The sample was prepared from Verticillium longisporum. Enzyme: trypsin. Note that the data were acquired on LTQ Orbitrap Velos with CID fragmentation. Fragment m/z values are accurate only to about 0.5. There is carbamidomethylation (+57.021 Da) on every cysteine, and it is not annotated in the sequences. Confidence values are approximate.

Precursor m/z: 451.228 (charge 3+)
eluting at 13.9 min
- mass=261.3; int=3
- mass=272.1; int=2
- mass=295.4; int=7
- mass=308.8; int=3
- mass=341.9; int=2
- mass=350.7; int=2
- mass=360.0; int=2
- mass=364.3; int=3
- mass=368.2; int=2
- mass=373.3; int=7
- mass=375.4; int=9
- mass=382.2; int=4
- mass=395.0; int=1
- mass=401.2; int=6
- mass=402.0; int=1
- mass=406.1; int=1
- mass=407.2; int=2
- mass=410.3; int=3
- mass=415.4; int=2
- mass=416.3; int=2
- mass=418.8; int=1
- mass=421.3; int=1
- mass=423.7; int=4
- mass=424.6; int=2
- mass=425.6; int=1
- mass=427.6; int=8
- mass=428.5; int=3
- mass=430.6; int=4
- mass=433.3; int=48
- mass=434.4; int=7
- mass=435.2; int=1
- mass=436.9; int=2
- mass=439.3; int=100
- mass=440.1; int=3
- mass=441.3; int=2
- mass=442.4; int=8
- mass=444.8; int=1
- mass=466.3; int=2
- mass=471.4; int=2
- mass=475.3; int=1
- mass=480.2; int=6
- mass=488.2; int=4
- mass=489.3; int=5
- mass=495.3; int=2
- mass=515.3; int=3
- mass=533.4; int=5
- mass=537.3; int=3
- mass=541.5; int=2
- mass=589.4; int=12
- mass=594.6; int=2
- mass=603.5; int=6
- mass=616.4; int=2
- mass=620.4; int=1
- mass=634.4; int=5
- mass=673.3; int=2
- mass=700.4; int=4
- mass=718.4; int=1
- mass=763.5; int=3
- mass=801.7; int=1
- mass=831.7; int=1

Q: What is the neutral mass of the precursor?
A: The m/z less the proton mass (1.00728), all multiplied by 3, is 1350.662 Da.

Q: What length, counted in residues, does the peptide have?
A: 12 amino acid residues.

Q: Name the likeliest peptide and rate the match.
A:
#1 KTDTSTETLNNK - almost certain, 99%

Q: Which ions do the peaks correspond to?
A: {"y2": 261.3, "y3": 375.4, "b7²⁺": 382.2, "y7²⁺": 410.3, "y4": 488.2, "b9²⁺": 489.3, "b5-H2O": 515.3, "b5": 533.4, "y5": 589.4, "b6": 634.4, "b7": 763.5}